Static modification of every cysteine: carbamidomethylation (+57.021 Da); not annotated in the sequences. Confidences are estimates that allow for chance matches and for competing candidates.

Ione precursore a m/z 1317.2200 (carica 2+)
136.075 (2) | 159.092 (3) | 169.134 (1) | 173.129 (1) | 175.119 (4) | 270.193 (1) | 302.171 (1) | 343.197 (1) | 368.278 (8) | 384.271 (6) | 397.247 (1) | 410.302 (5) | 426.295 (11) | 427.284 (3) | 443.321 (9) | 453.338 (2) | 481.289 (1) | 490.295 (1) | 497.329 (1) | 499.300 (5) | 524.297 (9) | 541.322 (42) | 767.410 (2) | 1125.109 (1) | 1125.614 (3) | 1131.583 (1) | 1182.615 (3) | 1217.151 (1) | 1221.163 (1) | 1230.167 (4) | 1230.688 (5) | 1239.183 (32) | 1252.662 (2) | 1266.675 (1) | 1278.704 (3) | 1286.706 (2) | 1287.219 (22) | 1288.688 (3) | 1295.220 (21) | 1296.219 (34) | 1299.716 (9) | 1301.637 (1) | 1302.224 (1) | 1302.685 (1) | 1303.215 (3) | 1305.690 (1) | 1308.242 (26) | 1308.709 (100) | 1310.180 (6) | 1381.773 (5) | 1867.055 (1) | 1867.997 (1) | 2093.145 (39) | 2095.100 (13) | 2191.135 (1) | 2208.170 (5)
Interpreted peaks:
| m/z | ion |
|---|---|
| 175.119 | y1 +R |
| 490.295 | y4 +TLT |
| 1381.773 | y12 |
| 1867.055 | y17 |
| 2093.145 | y19 +PE |
| 2208.170 | y20 +D |
| 1182.615 | y21++ +R |
| 1239.183 | y22++ +L |
| 270.193 | b2 +RL |
| 426.295 | b3 +R |
| 541.322 | b4 +D |
| 767.410 | b6 +PE |
| 1252.662 | b11 |
| 1230.167 | b22++ |
| 2191.135 | y20-NH3 |
| 524.297 | b4-NH3 |
| 1221.163 | b22-H2O++ |
| 1308.242 | prec-H2O++ |
| 1308.709 | prec-NH3++ |
| 136.075 | Y immonium |
Putative IDs: {"RLRDPEVVASELGYVFQAITLTR": "90%"}
Theoretical neutral mass: 2632.4337 Da
Error: -3.1 ppm
Cleavages seen: 8 of 22
Residues the ladder does not order: P5-E6, V7-E11, L12-I19, T20-T22

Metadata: Organism of origin: Homo sapiens. Tandem mass spectra were obtained by HCD.